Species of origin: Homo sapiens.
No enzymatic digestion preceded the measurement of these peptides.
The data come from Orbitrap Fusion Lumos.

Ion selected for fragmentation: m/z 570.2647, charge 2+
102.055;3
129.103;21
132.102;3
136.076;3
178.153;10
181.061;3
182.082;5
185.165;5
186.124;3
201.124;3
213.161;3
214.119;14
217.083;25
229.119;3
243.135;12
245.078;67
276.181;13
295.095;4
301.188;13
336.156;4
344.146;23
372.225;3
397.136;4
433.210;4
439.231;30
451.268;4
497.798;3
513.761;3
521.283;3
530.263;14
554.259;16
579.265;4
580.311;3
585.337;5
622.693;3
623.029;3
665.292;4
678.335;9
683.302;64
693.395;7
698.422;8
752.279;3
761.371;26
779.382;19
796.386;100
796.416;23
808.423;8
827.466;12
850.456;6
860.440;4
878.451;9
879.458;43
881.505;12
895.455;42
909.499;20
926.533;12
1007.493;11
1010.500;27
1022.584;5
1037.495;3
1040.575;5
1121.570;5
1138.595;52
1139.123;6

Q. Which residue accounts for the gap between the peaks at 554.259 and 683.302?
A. The peaks are 129.043 apart, matching glutamate (E) with residue mass 129.043.

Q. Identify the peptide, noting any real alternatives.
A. DEVIEDTRY
Match confidence: confident

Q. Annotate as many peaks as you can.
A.
mz,ion
796.386,y6
245.078,b2
683.302,y5
895.455,y7
439.231,y3
217.083,a2
344.146,b3
554.259,y4
243.135,internal IE
185.165,internal VI-28
182.082,y1
665.292,y5-18
136.076,immonium Y
102.055,immonium E
229.119,internal EV
201.124,internal EV-28
213.161,internal VI
Probably co-isolated: KMADIEYRL (2+, m/z 569.80): y1 132.102, y3 451.268, y4 580.311, y5 693.395, y6 808.423, y7 879.458, y8 1010.500